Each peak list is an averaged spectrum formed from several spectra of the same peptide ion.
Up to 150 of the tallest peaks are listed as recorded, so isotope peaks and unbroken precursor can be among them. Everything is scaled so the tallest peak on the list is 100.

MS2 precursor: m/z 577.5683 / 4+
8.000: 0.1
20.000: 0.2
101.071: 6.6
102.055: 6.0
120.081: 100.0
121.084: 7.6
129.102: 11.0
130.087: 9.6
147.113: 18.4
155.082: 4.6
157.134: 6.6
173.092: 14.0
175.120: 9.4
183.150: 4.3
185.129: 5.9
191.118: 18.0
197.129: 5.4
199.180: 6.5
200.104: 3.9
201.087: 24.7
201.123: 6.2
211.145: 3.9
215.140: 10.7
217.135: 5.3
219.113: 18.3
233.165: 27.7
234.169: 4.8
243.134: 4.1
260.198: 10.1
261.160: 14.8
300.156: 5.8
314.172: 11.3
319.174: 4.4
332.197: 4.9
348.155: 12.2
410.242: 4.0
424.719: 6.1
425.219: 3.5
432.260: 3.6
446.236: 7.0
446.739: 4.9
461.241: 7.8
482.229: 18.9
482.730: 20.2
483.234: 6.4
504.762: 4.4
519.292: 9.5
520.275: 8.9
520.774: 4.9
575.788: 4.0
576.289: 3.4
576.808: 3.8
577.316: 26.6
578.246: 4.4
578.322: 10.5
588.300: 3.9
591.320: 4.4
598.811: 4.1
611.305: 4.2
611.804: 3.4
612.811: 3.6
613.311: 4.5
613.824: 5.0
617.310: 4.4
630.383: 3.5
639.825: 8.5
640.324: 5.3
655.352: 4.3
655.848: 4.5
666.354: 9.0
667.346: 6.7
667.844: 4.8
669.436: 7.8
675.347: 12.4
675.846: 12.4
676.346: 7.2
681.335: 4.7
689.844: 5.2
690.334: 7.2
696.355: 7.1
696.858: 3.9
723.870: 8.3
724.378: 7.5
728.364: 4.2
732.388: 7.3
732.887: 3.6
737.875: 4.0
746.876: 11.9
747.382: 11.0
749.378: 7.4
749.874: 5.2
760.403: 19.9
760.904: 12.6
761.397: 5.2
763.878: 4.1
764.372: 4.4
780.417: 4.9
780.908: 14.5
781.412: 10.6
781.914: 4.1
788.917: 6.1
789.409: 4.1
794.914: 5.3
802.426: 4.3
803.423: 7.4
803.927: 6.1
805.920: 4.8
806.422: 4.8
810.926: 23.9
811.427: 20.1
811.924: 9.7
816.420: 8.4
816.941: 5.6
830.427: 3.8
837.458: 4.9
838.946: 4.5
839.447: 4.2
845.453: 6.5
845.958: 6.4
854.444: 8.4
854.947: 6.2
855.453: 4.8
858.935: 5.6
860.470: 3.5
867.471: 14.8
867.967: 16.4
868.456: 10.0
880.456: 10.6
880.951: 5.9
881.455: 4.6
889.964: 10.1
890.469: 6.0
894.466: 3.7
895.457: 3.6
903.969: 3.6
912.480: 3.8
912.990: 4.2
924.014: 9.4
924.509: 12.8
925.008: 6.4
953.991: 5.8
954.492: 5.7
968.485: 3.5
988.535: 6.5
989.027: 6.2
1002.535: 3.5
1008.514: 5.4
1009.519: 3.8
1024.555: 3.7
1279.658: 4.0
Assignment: IFAELLTGLAAAQPGFPLAQLK plus a potassium ion in place of a proton (+37.956 Da), site not determined - 0.99
Source protein: Bifunctional aspartokinase/homoserine dehydrogenase 1 (thrA, P00561); Organism: Escherichia coli
Explained peaks: 101.071 [Q immonium], 102.055 [E immonium], 120.081 [F immonium], 121.084 [F immonium iso1], 233.165 [a2], 234.169 [a2 iso1], 261.160 [b2], 314.172 [internal-AEL], 332.197 [b3], 348.155 [internal-FAE], 410.242 [internal-PLAQ], 461.241 [b4], 504.762 [y9++], 639.825 [y12++], 640.324 [y12++ iso1], 675.347 [y13++], 675.846 [y13++ iso1], 676.346 [y13++ iso2], 760.403 [y15++], 760.904 [y15++ iso1], 761.397 [y15++ iso2], 802.426 [y16-NH3++], 810.926 [y16++], 811.427 [y16++ iso1], 811.924 [y16++ iso2], 845.453 [b8], 854.444 [y7], 855.453 [y7 iso1], 858.935 [y17-NH3++], 867.471 [y17++], 867.967 [y17++ iso1], 868.456 [y17++ iso2], 894.466 [y8-NH3], 895.457 [y8-NH3 iso1], 924.014 [y18++], 924.509 [y18++ iso1], 925.008 [y18++ iso2], 988.535 [y19++], 989.027 [y19++ iso1], 1008.514 [y9], 1009.519 [y9 iso1]

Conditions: The sample was taken from Escherichia coli. Fragmentation | HCD.